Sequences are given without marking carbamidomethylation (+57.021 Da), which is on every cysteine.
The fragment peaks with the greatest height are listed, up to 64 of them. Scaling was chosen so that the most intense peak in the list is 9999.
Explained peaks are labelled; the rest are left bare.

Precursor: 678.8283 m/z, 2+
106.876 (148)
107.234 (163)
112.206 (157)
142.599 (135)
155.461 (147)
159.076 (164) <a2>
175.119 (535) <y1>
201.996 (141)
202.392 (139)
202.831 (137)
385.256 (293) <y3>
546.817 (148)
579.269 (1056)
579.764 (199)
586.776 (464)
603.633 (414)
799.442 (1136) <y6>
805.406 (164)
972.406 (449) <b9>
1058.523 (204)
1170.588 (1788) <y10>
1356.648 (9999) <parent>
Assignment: ADNAADREEPIR
Certainty: 90%
Modified residues: none
Elemental formula: C54H89N19O22
Explained intensity: 79%
Bond coverage: 4 of 11
Source protein: Antitoxin component YwqK of the YwqJK toxin-antitoxin module (SAMN05444388_10951, A0A1M5RYM3)
Protein positions: 170-181
Taxon: Flavobacterium johnsoniae
Observed mass: 1355.642 Da

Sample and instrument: The sample material stems from Flavobacterium johnsoniae. Protein cleavage by trypsin. Note that the instrument was Q Exactive Plus. Charge deconvolution was applied to those fragments whose charge was readable.